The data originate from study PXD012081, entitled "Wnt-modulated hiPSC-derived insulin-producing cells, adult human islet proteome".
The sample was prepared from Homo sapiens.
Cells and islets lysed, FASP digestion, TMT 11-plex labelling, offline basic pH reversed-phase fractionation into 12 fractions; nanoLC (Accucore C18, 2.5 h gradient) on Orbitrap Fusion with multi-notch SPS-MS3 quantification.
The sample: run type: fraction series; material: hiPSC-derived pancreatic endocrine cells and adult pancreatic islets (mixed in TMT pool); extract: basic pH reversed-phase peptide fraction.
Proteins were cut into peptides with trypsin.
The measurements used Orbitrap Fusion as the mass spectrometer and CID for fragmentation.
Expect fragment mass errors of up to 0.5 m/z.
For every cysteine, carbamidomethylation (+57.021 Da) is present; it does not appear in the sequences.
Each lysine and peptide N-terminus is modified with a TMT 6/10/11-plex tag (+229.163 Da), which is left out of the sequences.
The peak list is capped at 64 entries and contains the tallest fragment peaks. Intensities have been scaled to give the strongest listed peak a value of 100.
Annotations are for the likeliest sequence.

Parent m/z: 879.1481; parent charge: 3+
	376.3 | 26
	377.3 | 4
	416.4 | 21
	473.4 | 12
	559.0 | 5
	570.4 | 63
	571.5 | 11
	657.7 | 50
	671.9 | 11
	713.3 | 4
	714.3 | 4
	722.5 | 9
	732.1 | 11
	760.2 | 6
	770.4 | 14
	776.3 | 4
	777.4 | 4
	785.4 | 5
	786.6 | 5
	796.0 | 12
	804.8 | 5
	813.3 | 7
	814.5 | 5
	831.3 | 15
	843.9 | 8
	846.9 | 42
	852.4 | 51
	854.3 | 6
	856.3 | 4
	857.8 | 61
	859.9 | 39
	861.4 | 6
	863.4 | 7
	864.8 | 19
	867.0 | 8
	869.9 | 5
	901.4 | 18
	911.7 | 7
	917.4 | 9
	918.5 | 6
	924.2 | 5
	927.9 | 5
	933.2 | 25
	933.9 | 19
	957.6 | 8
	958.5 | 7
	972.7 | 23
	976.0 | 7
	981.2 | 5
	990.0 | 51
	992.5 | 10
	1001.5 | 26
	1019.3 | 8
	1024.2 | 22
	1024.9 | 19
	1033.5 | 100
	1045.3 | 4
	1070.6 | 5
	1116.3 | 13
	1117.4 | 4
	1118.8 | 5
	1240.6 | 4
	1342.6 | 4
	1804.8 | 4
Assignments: y1+ +K (376.3), y2+ +P (473.4), y3+ +P (570.4), y4+ +S (657.7), y5+ +L (770.4), y6+ +M[Oxidation] (917.4), y14+ (1804.8), b3+ +EKD (831.3), b3++ (416.4), b6++ +SPT (559.0), b8+ +PE (1342.6), b8++ (671.9), b9++ +T (722.5), b10++ +F (796.0), b13++ +QM[Oxidation]L (990.0), b14++ +S (1033.5), b3-NH3+ (814.5), b4-NH3+ (901.4), b13-H2O++ (981.2), b11++ or y13++ (859.9), b14-H2O++ or b14-NH3++ (1024.9), y1+ isotope (377.3), y3+ isotope (571.5)
Sequences that fit:
1) EKDSPTPETFQM[Oxidation]LSPPK 99%
PTMs: oxidation on M12
Formula: C109[13C]12H194N23[15N]3O36S
Precursor mass error: +1.6 ppm
Backbone bonds with an ion: 11 of 16
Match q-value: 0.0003